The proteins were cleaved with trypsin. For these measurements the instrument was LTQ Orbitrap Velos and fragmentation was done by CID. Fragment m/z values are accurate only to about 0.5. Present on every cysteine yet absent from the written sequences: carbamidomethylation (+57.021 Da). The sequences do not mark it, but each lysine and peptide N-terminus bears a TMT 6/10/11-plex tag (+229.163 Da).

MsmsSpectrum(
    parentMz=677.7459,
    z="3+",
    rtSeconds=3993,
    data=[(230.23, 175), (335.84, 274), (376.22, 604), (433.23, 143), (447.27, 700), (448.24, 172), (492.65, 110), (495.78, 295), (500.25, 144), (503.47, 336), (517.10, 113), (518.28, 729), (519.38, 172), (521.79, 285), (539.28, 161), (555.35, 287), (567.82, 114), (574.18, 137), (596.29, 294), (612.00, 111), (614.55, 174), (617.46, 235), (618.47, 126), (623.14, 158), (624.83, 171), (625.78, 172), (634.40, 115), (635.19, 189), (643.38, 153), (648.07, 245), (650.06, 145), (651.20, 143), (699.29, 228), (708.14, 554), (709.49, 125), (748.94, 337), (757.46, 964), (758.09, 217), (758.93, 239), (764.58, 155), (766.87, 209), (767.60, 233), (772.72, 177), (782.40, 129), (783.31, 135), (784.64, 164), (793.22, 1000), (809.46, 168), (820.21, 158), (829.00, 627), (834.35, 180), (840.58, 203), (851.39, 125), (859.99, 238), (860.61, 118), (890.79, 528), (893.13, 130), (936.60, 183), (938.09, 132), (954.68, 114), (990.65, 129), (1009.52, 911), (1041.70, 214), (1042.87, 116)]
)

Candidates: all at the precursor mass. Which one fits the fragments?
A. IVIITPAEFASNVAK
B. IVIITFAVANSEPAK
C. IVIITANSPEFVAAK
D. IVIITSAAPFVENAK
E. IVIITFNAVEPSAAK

(C)
Totals of matched b and y ions: 4 for A, 3 for B, 14 for C, 5 for D and 4 for E.

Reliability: 99%
Matched peaks: b_13^2 = 793.22 | b_12^2 = 757.46 | y_3 = 518.28 | y_2 = 447.27 | y_1 = 376.22 | b_11^2 = 708.14 | y_7^2 = 495.78 | y_9^2 = 596.29 | b_3 = 555.35 | b_8^2 = 521.79 | y_4 = 617.46 | b_8 = 1041.70 | b_6 = 840.58 | b_7-H2O = 936.60 | y_2 iso1 = 448.24 | y_3 iso1 = 519.38 | y_8^2 = 539.28 | y_5 = 764.58 | y_3-H2O = 500.25 | y_7 = 990.65 | y_4 iso1 = 618.47 | b_8 iso1 = 1042.87 | b_10^2 = 634.40